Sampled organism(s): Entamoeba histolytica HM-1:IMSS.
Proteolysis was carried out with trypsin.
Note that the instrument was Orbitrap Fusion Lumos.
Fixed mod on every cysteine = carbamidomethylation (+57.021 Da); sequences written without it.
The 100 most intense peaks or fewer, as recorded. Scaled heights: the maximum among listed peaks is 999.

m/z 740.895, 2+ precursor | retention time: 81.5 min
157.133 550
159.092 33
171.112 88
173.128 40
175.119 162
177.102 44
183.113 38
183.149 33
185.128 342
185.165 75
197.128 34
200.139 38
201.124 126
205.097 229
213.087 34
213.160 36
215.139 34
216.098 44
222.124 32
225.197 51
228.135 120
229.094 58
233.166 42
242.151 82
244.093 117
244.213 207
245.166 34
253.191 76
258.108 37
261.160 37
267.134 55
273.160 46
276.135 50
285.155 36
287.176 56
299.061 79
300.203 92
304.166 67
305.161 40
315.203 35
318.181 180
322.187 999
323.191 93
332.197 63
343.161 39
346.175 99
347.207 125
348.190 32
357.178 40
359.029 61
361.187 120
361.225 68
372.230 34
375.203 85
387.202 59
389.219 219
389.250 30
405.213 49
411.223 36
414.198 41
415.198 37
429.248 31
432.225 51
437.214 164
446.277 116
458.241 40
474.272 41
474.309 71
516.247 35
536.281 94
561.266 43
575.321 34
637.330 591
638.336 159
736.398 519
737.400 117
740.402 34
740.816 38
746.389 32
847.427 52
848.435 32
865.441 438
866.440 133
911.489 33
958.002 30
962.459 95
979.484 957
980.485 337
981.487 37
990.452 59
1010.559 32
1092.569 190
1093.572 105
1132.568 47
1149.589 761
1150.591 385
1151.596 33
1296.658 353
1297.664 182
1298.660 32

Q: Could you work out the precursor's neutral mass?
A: Result 1479.775 Da; calc: (m/z − 1.00728) × 2.

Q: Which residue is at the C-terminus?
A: The residue is arginine (R).

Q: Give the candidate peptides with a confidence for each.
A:
#1 ALFGLNEVTVDFR (0.99)

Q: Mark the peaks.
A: 322.187: y2, 979.484: y8, 1149.589: y10, 637.330: y5, 157.133: a2, 736.398: y6, 865.441: y7, 1150.591: y10 13C, 1296.658: y11, 185.128: b2, 980.485: y8 13C, 205.097: internal FG, 389.219: b4, 1092.569: y9, 1297.664: y11 13C, 318.181: internal LFG, 437.214: y3, 175.119: y1, 638.336: y5 13C, 866.440: y7 13C, 201.124: internal VT, 228.135: internal LN, 737.400: y6 13C, 244.093: internal NE, 1093.572: y9 13C, 962.459: y8-NH3, 536.281: y4, 323.191: y2 13C, 171.112: internal GL, 361.225: a4, 332.197: b3, 847.427: y7-H2O, 432.225: internal FGLN, 1132.568: y10-NH3, 177.102: internal FG-CO, 216.098: internal NE-CO, 233.166: internal LF-CO, 414.198: internal GLNE, 357.178: internal LNE, 305.161: y2-NH3, 173.128: internal VT-CO, 343.161: internal NEV, 200.139: internal LN-CO, 183.113: internal VT-H2O, 981.487: y8 13C2, 261.160: internal LF, 285.155: internal GLN, 1151.596: y10 13C2, 1298.660: y11 13C2, 848.435: y7-H2O 13C

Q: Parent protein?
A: TNase-like domain-containing protein (EHI_005150, C4M0A8), residues 555 to 567.

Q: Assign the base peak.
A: That peak, m/z 322.187, is y2: the last 2 residues (FR), charge 1+.

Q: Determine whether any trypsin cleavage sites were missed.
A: No, none.